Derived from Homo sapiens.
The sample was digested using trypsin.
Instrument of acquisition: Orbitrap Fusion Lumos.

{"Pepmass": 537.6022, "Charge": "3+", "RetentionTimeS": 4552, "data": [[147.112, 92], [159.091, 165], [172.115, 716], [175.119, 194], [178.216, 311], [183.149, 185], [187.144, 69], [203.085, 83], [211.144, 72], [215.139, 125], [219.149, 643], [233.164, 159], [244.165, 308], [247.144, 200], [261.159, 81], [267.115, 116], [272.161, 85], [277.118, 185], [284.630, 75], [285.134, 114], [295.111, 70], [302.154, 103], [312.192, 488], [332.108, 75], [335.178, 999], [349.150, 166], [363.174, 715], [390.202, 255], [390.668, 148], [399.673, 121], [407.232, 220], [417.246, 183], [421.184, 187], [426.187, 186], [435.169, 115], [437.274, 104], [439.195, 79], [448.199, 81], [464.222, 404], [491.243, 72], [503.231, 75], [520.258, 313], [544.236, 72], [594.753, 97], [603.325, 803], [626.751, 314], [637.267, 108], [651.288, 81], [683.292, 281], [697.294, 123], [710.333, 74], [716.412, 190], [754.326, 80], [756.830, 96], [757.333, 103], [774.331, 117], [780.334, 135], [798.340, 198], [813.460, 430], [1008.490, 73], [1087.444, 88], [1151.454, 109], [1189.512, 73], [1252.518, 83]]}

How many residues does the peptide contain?
A total of 13 residues.

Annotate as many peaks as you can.
Imm-W = 159.091, y1 = 175.119, b5^2+ = 284.630, int. TPI = 312.192, b6^2+ = 349.150, b7-18^2+ = 390.668, b7^2+ = 399.673, y6^2+ = 407.232, y3 = 417.246, b4 = 421.184, b8-18^2+ = 439.195, b8^2+ = 448.199, y4 = 603.325, b6 = 697.294, y5 = 716.412, b7-18 = 780.334, b7 = 798.340, y6 = 813.460

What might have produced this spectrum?
PEGHFETPIWIER [99%]

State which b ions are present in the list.
b4, b5, b6, b7 and b8.

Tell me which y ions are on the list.
y1, y3, y4, y5 and y6.

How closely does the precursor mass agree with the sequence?
The deviation from the calculated m/z of 537.6036 is -2.6 ppm.

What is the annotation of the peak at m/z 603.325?
The ion y4 accounts for m/z 603.325: the last 4 residues (WIER), charge 1+.